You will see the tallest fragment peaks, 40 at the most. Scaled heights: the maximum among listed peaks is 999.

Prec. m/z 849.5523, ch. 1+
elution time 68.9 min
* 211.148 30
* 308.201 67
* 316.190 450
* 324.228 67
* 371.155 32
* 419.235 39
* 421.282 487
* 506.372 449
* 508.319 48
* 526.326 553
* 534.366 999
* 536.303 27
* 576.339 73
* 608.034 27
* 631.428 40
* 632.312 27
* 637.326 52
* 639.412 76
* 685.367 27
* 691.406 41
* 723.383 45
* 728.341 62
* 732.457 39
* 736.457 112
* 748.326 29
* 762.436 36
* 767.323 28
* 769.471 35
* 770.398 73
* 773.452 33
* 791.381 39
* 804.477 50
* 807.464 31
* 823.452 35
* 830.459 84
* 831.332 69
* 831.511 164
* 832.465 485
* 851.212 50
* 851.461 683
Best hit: LPLPIPTV
Confidence: 0.99
Mods: none
Calculated monoisotopic mass: 848.5371 Da
Intensity explained: 62%
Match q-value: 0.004
Protein match: Vacuolar protein sorting-associated protein 37A (VPS37A, Q8NEZ2)
Protein positions: 202-209
Taxon: Homo sapiens
Residues whose order the peaks leave open: none
Fragment ions:
b2 211.148
int. PLP 308.201
y3 316.190
b3 324.228
b4 421.282
a5 506.372
y5-18 508.319
y5 526.326
b5 534.366
b6 631.428
y6 639.412
b7 732.457
y7 736.457
p-18 831.511

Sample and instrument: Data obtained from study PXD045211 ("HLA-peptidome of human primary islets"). This one is from Homo sapiens. Sample conditions: material: pancreatic islets; clinical group: non-diabetic donor; treatment: none (untreated); extract: HLA class I-bound peptides (W6/32 immunoprecipitation). Keep in mind that nobody digested this sample with a protease before measuring it. Data were collected on timsTOF SCP.